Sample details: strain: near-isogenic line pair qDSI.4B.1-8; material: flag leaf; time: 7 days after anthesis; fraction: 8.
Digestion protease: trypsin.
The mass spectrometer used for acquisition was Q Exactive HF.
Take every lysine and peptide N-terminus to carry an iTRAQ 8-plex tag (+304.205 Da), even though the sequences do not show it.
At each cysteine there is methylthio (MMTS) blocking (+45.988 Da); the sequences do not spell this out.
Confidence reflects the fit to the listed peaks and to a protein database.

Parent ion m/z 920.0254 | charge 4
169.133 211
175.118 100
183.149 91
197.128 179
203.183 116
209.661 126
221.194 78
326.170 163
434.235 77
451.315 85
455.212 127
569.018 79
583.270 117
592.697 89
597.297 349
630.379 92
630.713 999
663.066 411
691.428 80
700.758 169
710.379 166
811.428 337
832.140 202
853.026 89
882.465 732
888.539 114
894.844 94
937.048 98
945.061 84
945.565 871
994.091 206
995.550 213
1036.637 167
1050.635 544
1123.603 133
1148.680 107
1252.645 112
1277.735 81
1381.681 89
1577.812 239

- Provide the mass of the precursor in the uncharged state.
  The expression (m/z − 1.00728) × 4 evaluates to 3676.072 Da.

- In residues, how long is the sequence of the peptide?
  It contains 27 residues.

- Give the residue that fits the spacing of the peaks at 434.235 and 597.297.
  The residue mass of tyrosine (Y) is 163.063, which matches the gap of 163.062.

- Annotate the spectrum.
  169.133	internal-PV-CO
175.118	y1
197.128	internal-PV
326.170	internal-PVE
434.235	y4
455.212	internal-PVEE
569.018	b9³⁺
583.270	internal-PVEEQ
592.697	b10³⁺
597.297	y5
630.713	b11³⁺
663.066	b12³⁺
700.758	b13³⁺
710.379	y6
811.428	y7
853.026	b9²⁺
882.465	y8
888.539	b10²⁺
894.844	b18³⁺
937.048	b11-NH3²⁺
945.565	b11²⁺
994.091	b12²⁺
995.550	y9
1050.635	b13²⁺
1123.603	y10
1148.680	b15²⁺
1252.645	y11
1277.735	b17²⁺
1381.681	y12
1577.812	y14

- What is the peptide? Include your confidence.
  LRELLKQSQANPLPVEEQIATIYTGTR
Conf.: 99%
Alternatives: none

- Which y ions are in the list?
  y1, y4, y5, y6, y7, y8, y9, y10, y11, y12 and y14.

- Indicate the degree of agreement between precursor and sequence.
  The error is -1.3 ppm, given a calculated m/z of 920.0266.